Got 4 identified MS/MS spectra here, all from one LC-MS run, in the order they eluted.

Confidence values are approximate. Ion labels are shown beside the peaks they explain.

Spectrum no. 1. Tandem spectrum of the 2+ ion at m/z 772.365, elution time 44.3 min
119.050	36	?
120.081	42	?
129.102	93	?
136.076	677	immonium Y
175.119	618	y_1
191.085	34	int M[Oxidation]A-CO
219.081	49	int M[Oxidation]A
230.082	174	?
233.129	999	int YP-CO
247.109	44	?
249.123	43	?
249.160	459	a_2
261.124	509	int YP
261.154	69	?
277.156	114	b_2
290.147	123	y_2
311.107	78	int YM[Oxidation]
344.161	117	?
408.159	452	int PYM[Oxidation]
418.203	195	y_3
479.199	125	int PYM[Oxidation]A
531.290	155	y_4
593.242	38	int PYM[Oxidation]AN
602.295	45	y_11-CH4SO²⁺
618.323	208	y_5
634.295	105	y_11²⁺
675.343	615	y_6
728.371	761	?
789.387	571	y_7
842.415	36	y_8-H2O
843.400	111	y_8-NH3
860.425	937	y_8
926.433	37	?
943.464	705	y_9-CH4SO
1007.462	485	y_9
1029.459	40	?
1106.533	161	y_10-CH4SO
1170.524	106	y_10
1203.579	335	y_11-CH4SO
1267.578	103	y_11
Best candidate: IYPYM[Oxidation]ANGSLQDR (99%)
Intensity explained: 86%

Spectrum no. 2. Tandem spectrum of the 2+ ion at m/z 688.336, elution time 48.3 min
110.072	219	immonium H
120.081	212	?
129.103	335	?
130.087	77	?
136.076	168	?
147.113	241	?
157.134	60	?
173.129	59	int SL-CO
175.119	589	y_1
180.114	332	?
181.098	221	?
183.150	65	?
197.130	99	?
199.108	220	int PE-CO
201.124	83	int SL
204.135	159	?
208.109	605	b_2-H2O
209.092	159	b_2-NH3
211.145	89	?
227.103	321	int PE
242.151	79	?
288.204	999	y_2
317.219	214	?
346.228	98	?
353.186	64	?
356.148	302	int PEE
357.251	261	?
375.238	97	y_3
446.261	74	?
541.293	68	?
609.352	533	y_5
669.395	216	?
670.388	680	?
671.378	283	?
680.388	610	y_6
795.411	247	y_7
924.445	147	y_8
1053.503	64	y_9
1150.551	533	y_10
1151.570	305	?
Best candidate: QPPEEDAPHSLR (99%)
Intensity explained: 57%

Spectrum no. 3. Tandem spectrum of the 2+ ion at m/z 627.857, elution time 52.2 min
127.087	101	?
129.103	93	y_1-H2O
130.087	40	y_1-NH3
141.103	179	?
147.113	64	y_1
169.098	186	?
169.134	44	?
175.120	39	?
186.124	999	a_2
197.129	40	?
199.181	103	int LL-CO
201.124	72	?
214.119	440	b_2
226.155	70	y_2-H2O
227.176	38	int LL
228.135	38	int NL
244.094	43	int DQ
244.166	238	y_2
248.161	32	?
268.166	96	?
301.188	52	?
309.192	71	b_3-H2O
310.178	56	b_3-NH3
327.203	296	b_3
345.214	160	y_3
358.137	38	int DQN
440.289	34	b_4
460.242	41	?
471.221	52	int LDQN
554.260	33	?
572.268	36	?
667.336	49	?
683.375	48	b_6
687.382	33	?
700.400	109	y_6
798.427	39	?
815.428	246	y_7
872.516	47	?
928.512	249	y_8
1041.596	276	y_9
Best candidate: NVLLDQNLTPK (99%)
Intensity explained: 77%

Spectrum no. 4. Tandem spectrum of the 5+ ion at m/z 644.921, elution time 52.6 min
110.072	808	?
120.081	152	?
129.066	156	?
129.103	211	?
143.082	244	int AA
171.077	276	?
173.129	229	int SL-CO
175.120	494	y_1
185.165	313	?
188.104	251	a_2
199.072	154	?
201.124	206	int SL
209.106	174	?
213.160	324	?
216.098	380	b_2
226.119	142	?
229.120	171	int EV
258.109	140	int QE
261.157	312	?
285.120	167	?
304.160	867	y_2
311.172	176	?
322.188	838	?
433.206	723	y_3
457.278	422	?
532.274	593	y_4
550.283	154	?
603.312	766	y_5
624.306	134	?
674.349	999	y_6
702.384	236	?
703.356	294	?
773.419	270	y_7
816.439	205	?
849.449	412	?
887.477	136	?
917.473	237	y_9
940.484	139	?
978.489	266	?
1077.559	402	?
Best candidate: [Carbamyl]-ATAAC[Carbamidomethyl]LC[Carbamidomethyl]LRRRNTSLQEVC[Carbamidomethyl]GSVAAVEER (90%)
Intensity explained: 48%

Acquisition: Source organism: Homo sapiens. The technique used to fragment the peptides was HCD.